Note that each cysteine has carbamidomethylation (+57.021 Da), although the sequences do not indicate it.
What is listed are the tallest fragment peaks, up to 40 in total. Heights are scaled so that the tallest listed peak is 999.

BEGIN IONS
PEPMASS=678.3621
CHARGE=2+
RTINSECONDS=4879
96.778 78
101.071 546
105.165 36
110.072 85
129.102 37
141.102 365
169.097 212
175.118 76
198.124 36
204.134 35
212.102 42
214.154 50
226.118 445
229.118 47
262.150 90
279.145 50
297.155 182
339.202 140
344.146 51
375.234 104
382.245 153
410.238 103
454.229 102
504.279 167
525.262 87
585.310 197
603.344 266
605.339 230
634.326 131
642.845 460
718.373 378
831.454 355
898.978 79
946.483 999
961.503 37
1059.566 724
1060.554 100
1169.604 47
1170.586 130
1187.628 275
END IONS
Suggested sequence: APQIDLDVELSR (confident, 99%)
Molecular formula: C58H98N16O21
Mass error: +0.3 ppm
Explained intensity: 90%
Cleavages seen: 11 of 11
Source protein: Phosphoribosylformylglycinamidine synthase subunit PurL (purL, P12042)
Organism: Bacillus subtilis
Neutral mass: 1354.710 Da
Labelled peaks: 175.118 -> y1; 262.150 -> y2; 375.234 -> y3; 504.279 -> y4; 603.344 -> y5; 718.373 -> y6; 831.454 -> y7; 946.483 -> y8; 1059.566 -> y9; 1187.628 -> y10; 642.845 -> y11(2+); 169.097 -> b2; 297.155 -> b3; 410.238 -> b4; 525.262 -> b5; 1169.604 -> y10-18; 1170.586 -> y10-17; 585.310 -> y10-18(2+); 634.326 -> y11-17(2+); 279.145 -> b3-18; 141.102 -> a2; 382.245 -> a4; 198.124 -> int(PQ-28); 226.118 -> int(PQ); 229.118 -> int(ID); 339.202 -> int(PQI); 344.146 -> int(DLD); 454.229 -> int(PQID); 101.071 -> imm Q

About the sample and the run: Species in the dataset: Escherichia coli and Bacillus subtilis subsp. subtilis 6051-HGW. Proteolytic enzyme: trypsin. Instrument = Q Exactive Plus; fragmentation = HCD.